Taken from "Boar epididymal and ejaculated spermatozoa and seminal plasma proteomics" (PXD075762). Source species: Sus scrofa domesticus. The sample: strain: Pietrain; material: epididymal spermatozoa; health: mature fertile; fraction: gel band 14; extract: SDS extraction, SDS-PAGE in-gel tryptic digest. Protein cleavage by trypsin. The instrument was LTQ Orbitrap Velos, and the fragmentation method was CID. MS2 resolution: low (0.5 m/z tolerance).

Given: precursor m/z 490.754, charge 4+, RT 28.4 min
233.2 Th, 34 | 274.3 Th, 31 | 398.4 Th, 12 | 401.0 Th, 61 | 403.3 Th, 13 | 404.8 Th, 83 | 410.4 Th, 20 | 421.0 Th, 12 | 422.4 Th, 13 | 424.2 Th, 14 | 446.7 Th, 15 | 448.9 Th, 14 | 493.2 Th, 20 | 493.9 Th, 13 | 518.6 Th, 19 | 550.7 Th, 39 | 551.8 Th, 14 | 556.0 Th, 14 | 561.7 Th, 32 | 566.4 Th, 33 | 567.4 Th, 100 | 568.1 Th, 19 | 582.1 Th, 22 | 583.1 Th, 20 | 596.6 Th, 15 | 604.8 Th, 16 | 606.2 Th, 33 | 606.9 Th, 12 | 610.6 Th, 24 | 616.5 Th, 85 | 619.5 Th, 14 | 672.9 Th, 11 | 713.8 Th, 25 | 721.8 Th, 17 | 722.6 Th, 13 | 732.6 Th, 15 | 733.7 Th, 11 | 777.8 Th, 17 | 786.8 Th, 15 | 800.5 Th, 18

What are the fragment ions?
{"567.4": "y_14 3+", "616.5": "y_15 3+", "401.0": "y_6 2+", "550.7": "y_9 2+", "233.2": "a_2", "566.4": "y_4", "274.3": "y_2", "800.5": "y_6", "721.8": "y_12 2+", "786.8": "y_13 2+", "732.6": "b_6", "448.9": "y_11 3+", "403.3": "y_3"}

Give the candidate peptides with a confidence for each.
{"LFKEVDQDGKPHYEVR": "almost certain"}

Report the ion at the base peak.
mz=567.4; ion=y_14 3+; description=the last 14 residues (KEVDQDGKPHYEVR), charge 3+

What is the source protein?
Dipeptidyl peptidase 3 (A0A8D1RQQ5), residues 220 to 235 (shared; other genes: 12).

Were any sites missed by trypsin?
The enzyme failed to cut after K3, giving a count of 1.

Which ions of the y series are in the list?
y2, y3, y4, y6, y9, y11, y12, y13, y14 and y15.